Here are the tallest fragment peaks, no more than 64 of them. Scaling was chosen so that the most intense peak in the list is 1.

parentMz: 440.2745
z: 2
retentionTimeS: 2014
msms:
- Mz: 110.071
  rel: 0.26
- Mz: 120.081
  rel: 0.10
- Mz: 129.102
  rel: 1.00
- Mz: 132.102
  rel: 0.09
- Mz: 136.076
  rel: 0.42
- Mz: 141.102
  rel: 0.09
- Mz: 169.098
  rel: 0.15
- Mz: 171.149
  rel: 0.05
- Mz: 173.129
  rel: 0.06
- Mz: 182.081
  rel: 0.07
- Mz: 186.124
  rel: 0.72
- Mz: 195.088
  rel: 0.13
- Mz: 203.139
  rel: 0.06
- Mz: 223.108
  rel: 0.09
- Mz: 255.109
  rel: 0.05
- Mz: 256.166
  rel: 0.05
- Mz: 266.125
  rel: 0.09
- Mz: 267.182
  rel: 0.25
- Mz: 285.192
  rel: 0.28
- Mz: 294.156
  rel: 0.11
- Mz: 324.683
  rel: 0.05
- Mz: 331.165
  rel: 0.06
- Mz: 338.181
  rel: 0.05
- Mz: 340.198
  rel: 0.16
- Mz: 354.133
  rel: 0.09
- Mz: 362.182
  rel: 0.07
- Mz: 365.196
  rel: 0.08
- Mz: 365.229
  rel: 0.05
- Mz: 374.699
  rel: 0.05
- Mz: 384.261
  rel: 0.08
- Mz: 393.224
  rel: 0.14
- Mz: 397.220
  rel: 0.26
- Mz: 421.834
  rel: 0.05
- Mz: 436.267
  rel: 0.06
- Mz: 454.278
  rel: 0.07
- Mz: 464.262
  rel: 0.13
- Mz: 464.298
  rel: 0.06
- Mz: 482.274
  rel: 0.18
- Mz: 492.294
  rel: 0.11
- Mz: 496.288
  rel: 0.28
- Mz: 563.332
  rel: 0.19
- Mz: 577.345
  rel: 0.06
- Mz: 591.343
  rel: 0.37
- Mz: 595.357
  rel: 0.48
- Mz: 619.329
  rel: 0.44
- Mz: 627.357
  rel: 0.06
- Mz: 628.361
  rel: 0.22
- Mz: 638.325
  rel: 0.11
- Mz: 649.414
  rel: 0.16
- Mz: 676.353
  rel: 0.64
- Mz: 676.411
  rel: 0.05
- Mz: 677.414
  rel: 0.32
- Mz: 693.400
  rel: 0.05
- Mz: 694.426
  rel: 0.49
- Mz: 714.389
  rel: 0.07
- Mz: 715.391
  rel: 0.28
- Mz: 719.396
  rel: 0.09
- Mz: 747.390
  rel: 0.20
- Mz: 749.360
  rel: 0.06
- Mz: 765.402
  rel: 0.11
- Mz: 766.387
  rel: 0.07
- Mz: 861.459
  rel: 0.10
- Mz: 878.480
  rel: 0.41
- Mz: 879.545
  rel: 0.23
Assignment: GKVVVGHAL
Certainty: 99%
Competing matches: none
PTMs: none | Calculated monoisotopic mass: 878.5338 Da | Precursor mass error: +0.8 ppm | Protein: Apoptosis-enhancing nuclease (AEN, Q8WTP8) | Protein positions: 187-195 | Precursor neutral mass: 878.534 Da | Residues whose order the peaks leave open: G1-K2
Peaks accounted for:
132.10 → y1
203.14 → y2
340.20 → y3
397.22 → y4
496.29 → y5
595.36 → y6
694.43 → y7
186.12 → b2
285.19 → b3
384.26 → b4
677.41 → b7
169.10 → b2-NH3
267.18 → b3-H2O
649.41 → a7
879.55 → parent
256.17 → internal VVG
266.13 → internal GHA
294.16 → internal VGH
365.20 → internal VGHA
393.22 → internal VVGH
110.07 → immonium H

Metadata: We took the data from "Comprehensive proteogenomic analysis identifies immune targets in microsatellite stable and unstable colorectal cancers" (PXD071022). Organism(s): Homo sapiens. The sample: material: primary tumor tissue (colon); clinical group: colorectal adenocarcinoma; extract: HLA class I peptides (W6/32 immunoprecipitation). Which protease was used? None; the peptides were measured undigested. The instrument used was Orbitrap Ascend.